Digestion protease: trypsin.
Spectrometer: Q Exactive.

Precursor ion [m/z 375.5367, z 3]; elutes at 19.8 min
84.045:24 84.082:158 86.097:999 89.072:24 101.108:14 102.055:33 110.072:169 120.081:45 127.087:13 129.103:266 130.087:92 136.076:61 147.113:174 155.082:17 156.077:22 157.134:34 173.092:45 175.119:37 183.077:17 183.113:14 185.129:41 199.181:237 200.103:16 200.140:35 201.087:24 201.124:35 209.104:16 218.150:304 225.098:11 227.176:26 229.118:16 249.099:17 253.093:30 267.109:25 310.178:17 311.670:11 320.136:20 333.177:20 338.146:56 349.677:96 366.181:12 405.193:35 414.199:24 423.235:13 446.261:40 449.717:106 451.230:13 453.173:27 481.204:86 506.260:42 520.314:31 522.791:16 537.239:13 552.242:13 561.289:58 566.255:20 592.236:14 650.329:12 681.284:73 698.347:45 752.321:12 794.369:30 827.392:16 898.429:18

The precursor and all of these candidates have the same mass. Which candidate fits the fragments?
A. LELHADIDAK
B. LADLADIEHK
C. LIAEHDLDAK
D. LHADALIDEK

C, which is LIAEHDLDAK.

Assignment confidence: 99%
Assigned peaks: immonium E-H2O 84.05; immonium K-NH3 84.08; immonium L/I 86.10; immonium K 101.11; immonium E 102.06; immonium H 110.07; y1-H2O 129.10; y1-NH3 130.09; y1 147.11; internal-IA-CO 157.13; internal-AE-CO 173.09; internal-AE-H2O 183.08; internal-IA 185.13; a2 199.18; y2-H2O 200.14; internal-AE 201.09; y2-NH3 201.12; y2 218.15; internal-HD-CO 225.10; b2 227.18; internal-DL 229.12; internal-EH-H2O 249.10; internal-HD 253.09; internal-EH 267.11; internal-AEH-H2O 320.14; y3 333.18; internal-AEH 338.15; y6^2+ 349.68; internal-HDL 366.18; y7-H2O^2+ 405.19; y7^2+ 414.20; y4 446.26; y8^2+ 449.72; internal-IAEH 451.23; internal-AEHD 453.17; internal-HDLD 481.20; y9^2+ 506.26; y5 561.29; y6 698.35; y7 827.39; y8 898.43